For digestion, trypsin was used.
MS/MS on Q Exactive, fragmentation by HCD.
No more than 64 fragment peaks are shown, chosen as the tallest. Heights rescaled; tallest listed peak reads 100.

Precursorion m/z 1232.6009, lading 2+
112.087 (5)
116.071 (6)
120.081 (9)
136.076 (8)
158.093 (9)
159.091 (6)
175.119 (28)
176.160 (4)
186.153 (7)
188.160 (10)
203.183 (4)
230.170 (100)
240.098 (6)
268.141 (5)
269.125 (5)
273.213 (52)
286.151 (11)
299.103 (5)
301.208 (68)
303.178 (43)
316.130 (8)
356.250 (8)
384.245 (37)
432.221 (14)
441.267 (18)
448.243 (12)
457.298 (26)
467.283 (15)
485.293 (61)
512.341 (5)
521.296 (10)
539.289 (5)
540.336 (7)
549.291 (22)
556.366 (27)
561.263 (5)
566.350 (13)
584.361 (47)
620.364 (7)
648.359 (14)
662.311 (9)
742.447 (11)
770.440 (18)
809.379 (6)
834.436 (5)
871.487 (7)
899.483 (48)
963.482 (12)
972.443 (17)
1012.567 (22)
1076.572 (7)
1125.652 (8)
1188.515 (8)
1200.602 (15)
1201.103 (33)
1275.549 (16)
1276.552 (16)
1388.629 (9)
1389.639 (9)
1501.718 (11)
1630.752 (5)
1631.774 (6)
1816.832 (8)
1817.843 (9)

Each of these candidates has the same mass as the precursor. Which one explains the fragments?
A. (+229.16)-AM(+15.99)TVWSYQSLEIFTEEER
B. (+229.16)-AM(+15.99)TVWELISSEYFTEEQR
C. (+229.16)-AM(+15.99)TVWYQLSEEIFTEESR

Candidate B. Series b and y, matched ions: 8 for A, 20 for B and 8 for C.

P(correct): 99%
Labelled peaks: 230.170 -> intact tag | 301.208 -> b1 | 485.293 -> b3-CH4SO | 273.213 -> a1 | 899.483 -> b6-CH4SO | 584.361 -> b4-CH4SO | 303.178 -> y2 | 384.245 -> b2-CH4SO | 1201.103 -> prec-CH4SO^2+ isotope | 175.119 -> y1 | 1012.567 -> b7-CH4SO | 549.291 -> b3 | 770.440 -> b5-CH4SO | 972.443 -> y7 | 1276.552 -> y10 isotope | 1275.549 -> y10 | 1200.602 -> prec-CH4SO^2+ | 648.359 -> b4 | 432.221 -> y3 | 963.482 -> b6 | 448.243 -> b2 | 1501.718 -> y12 | 286.151 -> y2-NH3 | 521.296 -> a3 | 1817.843 -> y14 isotope | 1389.639 -> y11 isotope | 158.093 -> y1-NH3 | 1388.629 -> y11 | 662.311 -> y5 | 120.081 -> imm F | 136.076 -> imm Y | 1125.652 -> b8-CH4SO | 1188.515 -> y9 | 1816.832 -> y14 | 620.364 -> a4 | 1076.572 -> b7 | 809.379 -> y6 | 159.091 -> imm W | 561.263 -> y4 | 1630.752 -> y13 | 112.087 -> imm R-NH3 | 834.436 -> b5